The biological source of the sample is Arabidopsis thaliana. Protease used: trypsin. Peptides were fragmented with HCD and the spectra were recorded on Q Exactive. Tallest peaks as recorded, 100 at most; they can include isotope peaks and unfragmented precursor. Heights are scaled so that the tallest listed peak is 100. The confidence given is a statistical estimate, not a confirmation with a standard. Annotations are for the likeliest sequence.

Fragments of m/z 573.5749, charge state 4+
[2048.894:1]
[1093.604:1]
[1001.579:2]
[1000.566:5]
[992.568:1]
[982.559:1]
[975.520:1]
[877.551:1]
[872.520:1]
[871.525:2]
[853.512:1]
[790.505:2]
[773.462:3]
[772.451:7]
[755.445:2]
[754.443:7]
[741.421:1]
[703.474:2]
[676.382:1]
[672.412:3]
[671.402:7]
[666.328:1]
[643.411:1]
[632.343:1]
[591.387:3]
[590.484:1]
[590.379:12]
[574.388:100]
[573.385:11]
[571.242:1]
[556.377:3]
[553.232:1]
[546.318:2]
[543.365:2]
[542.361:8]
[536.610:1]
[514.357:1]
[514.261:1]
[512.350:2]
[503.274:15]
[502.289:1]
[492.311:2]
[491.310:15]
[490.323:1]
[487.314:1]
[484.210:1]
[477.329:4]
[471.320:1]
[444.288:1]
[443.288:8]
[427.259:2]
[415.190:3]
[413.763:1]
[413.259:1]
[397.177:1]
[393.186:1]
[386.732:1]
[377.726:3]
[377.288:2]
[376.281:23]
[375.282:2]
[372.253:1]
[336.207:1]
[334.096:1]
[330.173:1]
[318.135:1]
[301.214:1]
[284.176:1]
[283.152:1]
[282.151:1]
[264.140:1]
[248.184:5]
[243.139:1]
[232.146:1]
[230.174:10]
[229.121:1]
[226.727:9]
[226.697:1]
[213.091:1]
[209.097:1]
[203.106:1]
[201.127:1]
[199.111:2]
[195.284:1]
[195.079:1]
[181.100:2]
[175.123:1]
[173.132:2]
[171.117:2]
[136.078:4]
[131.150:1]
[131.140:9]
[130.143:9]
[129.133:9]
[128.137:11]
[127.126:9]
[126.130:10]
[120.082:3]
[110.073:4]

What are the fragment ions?
y1 +K[TMT6plex] 376.28, y2 +D 491.31, y3 +V 590.38, y4 +I 703.47, y5 +S 790.51, y6 +S 877.55, y7 +D 992.57, y8 +T 1093.60, b1 +[TMT6plex]-A 301.21, b2 +A 372.25, b3 +A 443.29, b4 +V 542.36, b5 +E 671.40, b6 +T 772.45, b7 +V 871.53, b8 +E 1000.57, y7-NH3 975.52, b6-H2O 754.44, b7-H2O 853.51, b8-H2O 982.56, a4 514.36, a5 643.41, int(AV) 171.12, int(TV-CO) 173.13, int(PT-H2O) 181.10, int(PT) 199.11, int(TV) 201.13, int(TT) 203.11, int(VE) 229.12, int(TTD) 318.14, int(VET) 330.17, int(PTTD) 415.19, cleaved tag 230.17, reporter 126.13, reporter 127.13, reporter 128.14, reporter 129.13, reporter 130.14, reporter 131.14, reporter 131.15, y1 iso1 377.29, b3 iso1 444.29, y2 iso1 492.31, b4 iso1 543.37, y3 iso1 591.39, b5 iso1 672.41, b6-H2O iso1 755.45, b6 iso1 773.46, b7 iso1 872.52, b8 iso1 1001.58

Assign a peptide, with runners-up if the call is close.
[TMT6plex]-AAAVETVEPTTDSSIVDK[TMT6plex]
ID confidence: 99%

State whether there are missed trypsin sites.
Zero.

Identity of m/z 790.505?
You are looking at y5 at m/z 790.505, which corresponds to the last 5 residues (SIVDK), charge 1+.

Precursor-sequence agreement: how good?
With a calculated m/z of 573.5650, the error comes to +17.2 ppm.